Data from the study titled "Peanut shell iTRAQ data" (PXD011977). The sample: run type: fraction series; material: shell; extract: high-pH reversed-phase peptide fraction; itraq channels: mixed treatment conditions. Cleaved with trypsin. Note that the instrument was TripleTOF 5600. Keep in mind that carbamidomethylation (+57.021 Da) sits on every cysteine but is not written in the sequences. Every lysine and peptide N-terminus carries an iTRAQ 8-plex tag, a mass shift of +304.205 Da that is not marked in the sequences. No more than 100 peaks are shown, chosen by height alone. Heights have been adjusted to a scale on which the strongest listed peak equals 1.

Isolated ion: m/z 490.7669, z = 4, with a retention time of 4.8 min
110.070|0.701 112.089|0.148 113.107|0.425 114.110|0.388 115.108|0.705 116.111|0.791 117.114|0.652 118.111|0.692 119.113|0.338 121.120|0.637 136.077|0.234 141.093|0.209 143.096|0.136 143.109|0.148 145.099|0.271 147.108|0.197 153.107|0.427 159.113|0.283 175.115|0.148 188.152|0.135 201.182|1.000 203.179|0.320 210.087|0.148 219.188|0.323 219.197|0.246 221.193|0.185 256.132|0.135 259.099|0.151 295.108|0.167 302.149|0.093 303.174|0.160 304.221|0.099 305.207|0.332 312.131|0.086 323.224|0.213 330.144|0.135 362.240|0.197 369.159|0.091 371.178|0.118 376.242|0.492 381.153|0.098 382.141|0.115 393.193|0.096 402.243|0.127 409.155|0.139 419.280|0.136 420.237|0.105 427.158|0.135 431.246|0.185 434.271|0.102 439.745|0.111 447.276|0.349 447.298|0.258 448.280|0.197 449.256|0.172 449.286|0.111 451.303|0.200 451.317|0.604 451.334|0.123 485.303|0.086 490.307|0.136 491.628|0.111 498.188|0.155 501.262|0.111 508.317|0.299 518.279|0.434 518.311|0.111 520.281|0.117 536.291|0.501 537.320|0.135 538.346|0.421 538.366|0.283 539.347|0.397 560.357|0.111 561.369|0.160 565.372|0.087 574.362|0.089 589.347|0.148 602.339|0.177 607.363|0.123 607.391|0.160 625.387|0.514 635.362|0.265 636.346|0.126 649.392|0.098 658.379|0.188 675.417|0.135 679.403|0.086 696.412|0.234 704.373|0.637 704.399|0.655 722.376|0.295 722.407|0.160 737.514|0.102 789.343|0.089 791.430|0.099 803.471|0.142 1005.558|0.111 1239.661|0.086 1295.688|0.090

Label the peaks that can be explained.
451.317 → y1
538.346 → y2
625.387 → y3
696.412 → y4
362.240 → b1
449.256 → b2
536.291 → b3
635.362 → b4
722.407 → b5
607.363 → y3-H2O
679.403 → y4-NH3
704.373 → y13-NH3++
431.246 → b2-H2O
518.279 → b3-H2O
704.399 → b5-H2O
803.471 → b6-H2O
259.099 → internal-SGN
113.107 → reporter
114.110 → reporter
115.108 → reporter
116.111 → reporter
117.114 → reporter
118.111 → reporter
119.113 → reporter
121.120 → reporter

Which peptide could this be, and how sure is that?
GSSVSVGAGSGNASSK - secure, 99%

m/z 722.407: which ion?
The peak at m/z 722.407 is b5: the first 5 residues (GSSVS), charge 1+.

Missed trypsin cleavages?
No, none.

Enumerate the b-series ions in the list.
b1, b2, b3, b4 and b5.